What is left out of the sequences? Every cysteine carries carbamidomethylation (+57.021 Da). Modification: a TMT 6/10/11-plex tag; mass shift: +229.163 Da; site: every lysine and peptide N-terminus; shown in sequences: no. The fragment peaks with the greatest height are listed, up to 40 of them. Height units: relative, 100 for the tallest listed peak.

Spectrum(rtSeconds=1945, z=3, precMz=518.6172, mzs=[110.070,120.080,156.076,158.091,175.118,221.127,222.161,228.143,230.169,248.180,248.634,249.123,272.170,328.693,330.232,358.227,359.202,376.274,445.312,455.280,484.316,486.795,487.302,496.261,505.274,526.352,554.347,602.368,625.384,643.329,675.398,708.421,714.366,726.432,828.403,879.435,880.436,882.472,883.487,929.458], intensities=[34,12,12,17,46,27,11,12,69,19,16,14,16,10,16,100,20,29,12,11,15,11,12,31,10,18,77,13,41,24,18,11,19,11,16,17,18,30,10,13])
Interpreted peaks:
ion	m/z
y1+	175.12
y2+	272.17
y3+	359.20
y4+	496.26
y4++	248.63
y5+	643.33
y6+	714.37
y7+	828.40
y8+	929.46
b2+	358.23
b3+	455.28
b4+	554.35
b5+	625.38
b6+	726.43
y1-NH3+	158.09
b6-H2O+	708.42
a2+	330.23
a4+	526.35
immonium H	110.07
immonium F	120.08
cleaved tag	230.17
Candidate sequences: {"GAPVATNAFHSPR": 0.99}
Mods: only the fixed ones
Molecular formula: C66[13C]4H109N20[15N]O19
Error: -1.0 ppm
Explained intensity: 67%
Precursor neutral mass: 1552.830 Da
Cleavage: one end was not made by the enzyme

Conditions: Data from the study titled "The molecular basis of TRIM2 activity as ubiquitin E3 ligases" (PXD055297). Species in the dataset: Homo sapiens and Mus musculus. The sample: method: TMT isobaric labelling, high pH reversed-phase fractionation, nanoLC-MS/MS DDA; fraction: fraction 10. The proteins had been digested by trypsin. Fragmentation by HCD.